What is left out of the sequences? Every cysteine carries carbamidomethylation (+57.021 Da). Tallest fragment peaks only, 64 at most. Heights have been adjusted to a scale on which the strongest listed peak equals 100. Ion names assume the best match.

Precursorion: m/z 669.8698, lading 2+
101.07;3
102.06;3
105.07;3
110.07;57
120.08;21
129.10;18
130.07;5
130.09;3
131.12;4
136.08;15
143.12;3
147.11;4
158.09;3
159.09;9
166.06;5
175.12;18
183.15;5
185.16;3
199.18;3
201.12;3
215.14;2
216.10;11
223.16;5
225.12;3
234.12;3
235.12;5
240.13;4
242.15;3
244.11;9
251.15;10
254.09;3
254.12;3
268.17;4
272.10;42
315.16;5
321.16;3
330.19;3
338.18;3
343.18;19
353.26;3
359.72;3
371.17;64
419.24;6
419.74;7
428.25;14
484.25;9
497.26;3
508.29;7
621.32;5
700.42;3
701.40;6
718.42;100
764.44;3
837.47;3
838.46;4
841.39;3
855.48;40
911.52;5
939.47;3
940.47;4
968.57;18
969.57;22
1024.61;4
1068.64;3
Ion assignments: 175.12 (y1) | 338.18 (y2) | 508.29 (y4) | 718.42 (y6) | 359.72 (y6++) | 855.48 (y7) | 428.25 (y7++) | 968.57 (y8) | 272.10 (b2) | 371.17 (b3) | 484.25 (b4) | 621.32 (b5) | 158.09 (y1-NH3) | 321.16 (y2-NH3) | 701.40 (y6-NH3) | 838.46 (y7-NH3) | 244.11 (a2) | 343.18 (a3) | 223.16 (internal-IH-CO) | 235.12 (internal-HP) | 251.15 (internal-IH) | 268.17 (internal-PLG) | 110.07 (immonium H) | 136.08 (immonium Y) | 159.09 (immonium W) | 969.57 (y8 iso1)
Leading candidate: [Formyl]-GWVIHPLGLYR (0.90)
Chemical formula: C65H95N17O14; Calculated mass: 1337.7244 Da; Precursor error: +0.5 ppm; Backbone bonds with an ion: 7 of 10; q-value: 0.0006; From protein: Band 3 anion transport protein (Slc4a1, P04919); Position in protein: 665-675; Precursor neutral mass: 1337.725 Da; Stretches of unproven order: G1-W2, P6-L7, G8-L9

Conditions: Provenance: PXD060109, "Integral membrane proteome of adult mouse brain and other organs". Species of origin: Mus musculus. The digestion used trypsin.